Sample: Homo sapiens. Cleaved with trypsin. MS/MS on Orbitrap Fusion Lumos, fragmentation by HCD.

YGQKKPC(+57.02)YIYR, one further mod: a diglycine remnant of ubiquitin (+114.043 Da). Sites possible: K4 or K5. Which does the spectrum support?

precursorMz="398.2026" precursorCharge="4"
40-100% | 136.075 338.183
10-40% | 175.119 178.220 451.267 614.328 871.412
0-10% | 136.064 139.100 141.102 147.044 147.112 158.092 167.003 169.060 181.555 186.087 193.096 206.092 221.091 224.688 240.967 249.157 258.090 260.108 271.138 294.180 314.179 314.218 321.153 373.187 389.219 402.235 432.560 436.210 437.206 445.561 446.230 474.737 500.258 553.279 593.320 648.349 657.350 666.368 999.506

With the modification on K4 there is a fit to y7^2 at 500.258 and y7 at 999.506; with it on K5 there is not. So it is K4: YGQK(+114.04)KPC(+57.02)YIYR.

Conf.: 95%
Identified fragments: y1 175.12, y2 338.18, y3 451.27, y4 614.33, y6 871.41, y6^2 436.21, y7 999.51, y7^2 500.26, b2 221.09, y1-17 158.09, a2 193.10, a3 321.15, internal-GQ 186.09, internal-PC(+57.02) 258.09, Imm-Y 136.08